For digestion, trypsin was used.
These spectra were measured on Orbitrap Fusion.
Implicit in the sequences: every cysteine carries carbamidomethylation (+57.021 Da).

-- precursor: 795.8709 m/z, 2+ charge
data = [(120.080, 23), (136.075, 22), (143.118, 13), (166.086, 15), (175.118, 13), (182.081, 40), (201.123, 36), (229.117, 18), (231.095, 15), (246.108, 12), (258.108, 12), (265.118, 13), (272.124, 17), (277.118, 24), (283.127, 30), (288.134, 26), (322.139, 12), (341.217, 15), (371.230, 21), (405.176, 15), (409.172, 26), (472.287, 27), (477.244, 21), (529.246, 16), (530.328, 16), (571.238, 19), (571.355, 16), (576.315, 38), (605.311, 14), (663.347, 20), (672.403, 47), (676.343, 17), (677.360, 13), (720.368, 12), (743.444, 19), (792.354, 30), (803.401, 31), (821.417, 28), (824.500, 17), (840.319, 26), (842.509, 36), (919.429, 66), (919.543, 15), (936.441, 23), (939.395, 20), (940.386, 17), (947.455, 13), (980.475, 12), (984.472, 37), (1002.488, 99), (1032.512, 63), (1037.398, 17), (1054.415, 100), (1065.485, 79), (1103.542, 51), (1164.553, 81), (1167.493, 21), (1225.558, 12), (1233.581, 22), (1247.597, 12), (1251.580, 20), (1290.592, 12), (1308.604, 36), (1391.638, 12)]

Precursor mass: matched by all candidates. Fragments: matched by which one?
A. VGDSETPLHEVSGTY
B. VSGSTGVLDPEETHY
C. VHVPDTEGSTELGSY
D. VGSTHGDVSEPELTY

A

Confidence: 99%
Assignments:
m/z 182.08: y1
m/z 283.13: y2
m/z 792.35: y7
m/z 1002.49: y9
m/z 1103.54: y10
m/z 272.12: b3
m/z 936.44: b9
m/z 1065.49: b10
m/z 1164.55: b11
m/z 1251.58: b12
m/z 1308.60: b13
m/z 265.12: y2-18
m/z 322.14: y3-18
m/z 409.17: y4-18
m/z 984.47: y9-18
m/z 571.24: b6-18
m/z 1233.58: b12-18
m/z 1290.59: b13-18
m/z 1391.64: b14-18
m/z 246.11: internal SGT
m/z 477.24: internal PLHE
m/z 576.32: internal PLHEV
m/z 663.35: internal PLHEVS
m/z 136.08: imm(Y)